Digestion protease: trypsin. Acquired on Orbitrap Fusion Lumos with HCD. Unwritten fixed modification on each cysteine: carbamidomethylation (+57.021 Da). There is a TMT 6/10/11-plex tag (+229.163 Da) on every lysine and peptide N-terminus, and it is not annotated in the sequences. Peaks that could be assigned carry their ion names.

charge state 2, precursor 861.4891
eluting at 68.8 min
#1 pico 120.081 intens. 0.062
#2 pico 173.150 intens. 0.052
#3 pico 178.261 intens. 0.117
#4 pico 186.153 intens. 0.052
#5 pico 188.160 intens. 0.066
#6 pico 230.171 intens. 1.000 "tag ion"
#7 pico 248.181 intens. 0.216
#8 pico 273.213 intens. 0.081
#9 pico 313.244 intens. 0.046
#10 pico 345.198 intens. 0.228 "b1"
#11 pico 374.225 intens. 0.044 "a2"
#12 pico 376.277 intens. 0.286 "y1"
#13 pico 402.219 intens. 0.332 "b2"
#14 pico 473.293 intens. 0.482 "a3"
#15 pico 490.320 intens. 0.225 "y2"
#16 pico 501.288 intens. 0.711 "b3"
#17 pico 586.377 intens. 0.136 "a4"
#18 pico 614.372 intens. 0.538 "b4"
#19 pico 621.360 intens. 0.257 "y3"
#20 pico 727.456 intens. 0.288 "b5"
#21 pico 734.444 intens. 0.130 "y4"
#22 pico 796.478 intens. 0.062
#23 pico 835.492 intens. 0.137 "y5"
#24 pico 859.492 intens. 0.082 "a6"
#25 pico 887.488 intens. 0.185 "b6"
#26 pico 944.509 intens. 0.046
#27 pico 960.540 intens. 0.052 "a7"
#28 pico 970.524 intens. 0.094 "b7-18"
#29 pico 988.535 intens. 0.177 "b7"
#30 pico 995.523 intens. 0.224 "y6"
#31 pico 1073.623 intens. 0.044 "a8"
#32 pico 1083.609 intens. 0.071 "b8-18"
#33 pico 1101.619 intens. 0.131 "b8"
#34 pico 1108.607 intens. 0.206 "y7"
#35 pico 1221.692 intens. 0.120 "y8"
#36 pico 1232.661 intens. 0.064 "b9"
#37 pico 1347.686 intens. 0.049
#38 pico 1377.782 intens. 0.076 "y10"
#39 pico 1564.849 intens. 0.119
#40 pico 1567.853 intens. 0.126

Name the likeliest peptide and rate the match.
* DGVILCTLMNK, probability 99%

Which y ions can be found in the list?
y1, y2, y3, y4, y5, y6, y7, y8 and y10.

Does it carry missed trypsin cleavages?
Missed sites: 0.